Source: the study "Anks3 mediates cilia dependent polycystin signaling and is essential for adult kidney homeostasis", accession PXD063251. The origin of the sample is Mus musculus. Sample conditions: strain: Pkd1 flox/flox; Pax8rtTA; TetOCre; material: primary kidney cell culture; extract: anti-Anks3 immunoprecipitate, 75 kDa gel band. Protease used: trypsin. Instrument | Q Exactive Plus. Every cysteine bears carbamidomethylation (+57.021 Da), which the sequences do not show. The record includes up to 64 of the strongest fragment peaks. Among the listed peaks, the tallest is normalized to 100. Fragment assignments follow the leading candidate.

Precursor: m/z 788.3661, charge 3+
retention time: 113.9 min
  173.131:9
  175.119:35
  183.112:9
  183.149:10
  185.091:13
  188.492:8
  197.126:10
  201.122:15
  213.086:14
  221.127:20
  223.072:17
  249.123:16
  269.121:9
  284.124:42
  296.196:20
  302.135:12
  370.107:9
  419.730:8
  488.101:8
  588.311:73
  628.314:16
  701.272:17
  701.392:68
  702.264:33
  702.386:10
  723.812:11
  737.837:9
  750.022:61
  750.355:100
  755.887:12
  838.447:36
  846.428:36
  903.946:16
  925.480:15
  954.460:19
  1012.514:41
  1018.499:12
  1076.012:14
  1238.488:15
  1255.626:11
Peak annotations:
- y1, 175.119
- y5, 588.311
- y6, 701.392
- y7, 838.447
- y7++, 419.730
- y8, 925.480
- y9, 1012.514
- y17++, 903.946
- y18++, 954.460
- y19++, 1018.499
- y20++, 1076.012
- y21+++, 750.022
- b2, 213.086
- b12, 1238.488
- a2, 185.091
- int. LS-H2O, 183.112
- int. LS, 201.122
- y21+++ iso1, 750.355
Call: DPDQTDGPGLGYLSSHIANVER, carrying a sodium ion in place of a proton (+21.982 Da) at an undetermined site - strong
Protein match: Gelsolin (Gsn, P13020)
Location: 396-417
Protein's organism: Mus musculus